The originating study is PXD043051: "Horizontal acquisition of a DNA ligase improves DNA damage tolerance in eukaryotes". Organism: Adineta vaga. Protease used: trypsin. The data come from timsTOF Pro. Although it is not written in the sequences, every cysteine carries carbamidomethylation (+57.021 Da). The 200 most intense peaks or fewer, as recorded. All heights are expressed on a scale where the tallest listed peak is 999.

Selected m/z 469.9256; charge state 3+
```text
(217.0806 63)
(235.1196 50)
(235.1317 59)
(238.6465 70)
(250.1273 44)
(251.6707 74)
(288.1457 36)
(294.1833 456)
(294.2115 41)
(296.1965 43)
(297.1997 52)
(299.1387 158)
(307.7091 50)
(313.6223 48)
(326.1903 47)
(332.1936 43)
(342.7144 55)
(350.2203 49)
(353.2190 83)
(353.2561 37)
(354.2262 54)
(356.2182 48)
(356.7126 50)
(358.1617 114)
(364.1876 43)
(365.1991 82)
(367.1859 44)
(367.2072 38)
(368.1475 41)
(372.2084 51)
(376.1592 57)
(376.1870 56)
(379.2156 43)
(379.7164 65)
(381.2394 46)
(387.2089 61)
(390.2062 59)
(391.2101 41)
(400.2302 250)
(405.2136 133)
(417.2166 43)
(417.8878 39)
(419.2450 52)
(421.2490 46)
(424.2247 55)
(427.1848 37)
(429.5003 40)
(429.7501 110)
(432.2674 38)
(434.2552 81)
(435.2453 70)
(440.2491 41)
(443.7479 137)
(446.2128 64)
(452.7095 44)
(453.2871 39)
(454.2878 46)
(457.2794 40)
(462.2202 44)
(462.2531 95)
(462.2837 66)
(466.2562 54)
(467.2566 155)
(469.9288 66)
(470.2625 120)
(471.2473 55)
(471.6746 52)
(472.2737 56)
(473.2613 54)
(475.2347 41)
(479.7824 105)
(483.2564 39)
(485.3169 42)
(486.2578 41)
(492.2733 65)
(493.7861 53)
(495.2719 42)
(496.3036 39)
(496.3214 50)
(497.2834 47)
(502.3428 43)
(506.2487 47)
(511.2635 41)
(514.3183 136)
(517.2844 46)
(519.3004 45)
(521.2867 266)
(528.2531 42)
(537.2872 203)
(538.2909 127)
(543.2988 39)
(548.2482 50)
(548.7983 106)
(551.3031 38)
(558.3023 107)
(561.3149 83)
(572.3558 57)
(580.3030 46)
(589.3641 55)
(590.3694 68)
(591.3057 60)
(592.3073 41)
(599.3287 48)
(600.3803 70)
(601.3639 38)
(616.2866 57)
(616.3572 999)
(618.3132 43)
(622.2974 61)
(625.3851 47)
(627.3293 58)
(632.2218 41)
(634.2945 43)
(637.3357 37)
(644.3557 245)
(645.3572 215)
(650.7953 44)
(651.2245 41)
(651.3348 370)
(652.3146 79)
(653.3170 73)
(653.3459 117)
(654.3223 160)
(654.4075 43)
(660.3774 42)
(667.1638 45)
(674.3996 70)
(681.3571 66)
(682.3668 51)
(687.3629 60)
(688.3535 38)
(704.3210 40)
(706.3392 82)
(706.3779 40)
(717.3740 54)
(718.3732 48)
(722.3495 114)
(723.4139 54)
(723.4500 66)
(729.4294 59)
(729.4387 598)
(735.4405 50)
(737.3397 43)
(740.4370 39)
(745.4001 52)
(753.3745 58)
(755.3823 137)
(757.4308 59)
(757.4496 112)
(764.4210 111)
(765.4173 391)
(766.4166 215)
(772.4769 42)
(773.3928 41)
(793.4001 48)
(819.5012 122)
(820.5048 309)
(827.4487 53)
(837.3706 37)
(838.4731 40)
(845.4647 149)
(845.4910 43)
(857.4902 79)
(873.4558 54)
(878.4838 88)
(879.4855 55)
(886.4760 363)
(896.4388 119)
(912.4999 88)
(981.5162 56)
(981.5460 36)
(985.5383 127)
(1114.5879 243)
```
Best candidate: DRKPFIEVEFK [confident]
Elemental formula: C66H102N16O18
Calculated monoisotopic mass: 1406.7558 Da
Mass error: -0.6 ppm
Protein: Heat shock protein 70 (EDS130_LOCUS374, A0A813MPM3)
Residues the ladder does not order: D1-K3, F10-K11
Fragment annotation:
- y(2), 294.1833
- int(EVE), 358.1617
- int(VEF), 376.1870
- b(6)^2, 379.2156
- b(3), 400.2302
- y(3)-H2O, 405.2136
- b(7)^2, 443.7479
- p^3, 469.9288
- int(IEVE), 471.2473
- b(4), 497.2834
- b(9)-H2O^2, 548.7983
- a(5), 616.3572
- b(5)-NH3, 627.3293
- b(5), 644.3557
- y(5), 651.3348
- a(6), 729.4387
- b(6), 757.4308
- y(6), 764.4210
- b(7), 886.4760
- b(8), 985.5383
- b(9), 1114.5879